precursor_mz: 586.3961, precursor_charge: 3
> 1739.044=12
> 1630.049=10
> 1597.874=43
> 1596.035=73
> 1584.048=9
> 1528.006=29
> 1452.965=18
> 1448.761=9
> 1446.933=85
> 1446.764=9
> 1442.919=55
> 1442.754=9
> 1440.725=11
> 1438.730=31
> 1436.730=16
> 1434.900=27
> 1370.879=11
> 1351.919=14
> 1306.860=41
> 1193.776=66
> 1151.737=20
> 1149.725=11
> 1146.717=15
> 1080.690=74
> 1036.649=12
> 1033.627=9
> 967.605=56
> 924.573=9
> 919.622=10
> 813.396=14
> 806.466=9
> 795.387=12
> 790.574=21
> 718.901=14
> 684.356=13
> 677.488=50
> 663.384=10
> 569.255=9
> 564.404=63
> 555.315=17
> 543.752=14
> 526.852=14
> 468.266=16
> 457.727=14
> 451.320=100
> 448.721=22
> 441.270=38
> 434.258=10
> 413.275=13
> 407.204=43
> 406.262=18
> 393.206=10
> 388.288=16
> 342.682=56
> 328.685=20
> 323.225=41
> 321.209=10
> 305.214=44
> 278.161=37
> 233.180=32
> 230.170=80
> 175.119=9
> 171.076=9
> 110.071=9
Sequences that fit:
1. (tmtpro)-TK(tmtpro)EILLK(tmtpro) (prob. 0.95)
2. (tmtpro)-TK(tmtpro)ELLLK(tmtpro) (prob. 0.05)
The sequence fits with Ile and with Leu.
Molecular formula: C63[13C]21H148N12[15N]6O20 | Precursor error: +1.2 ppm | Intensity explained: 33% | Bond coverage: 6 of 6 | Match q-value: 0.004 | Residues whose order the peaks leave open: none
Matched peaks, taking the likeliest candidate:
451.32  y1
1080.69  b4
1193.78  b5
564.40  y2
967.61  b3
677.49  y3
305.21  tag ion
1306.86  b6
790.57  y4
406.26  b1
1351.92  y6
919.62  y5

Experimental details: Sampled organism(s): Mus musculus. Recorded for this sample: strain: C57BL/6J; genotype: wild type; mixed in run: ages 6, 15, 24 and 30 months. Enzyme: trypsin. Instrument = Orbitrap Fusion Lumos.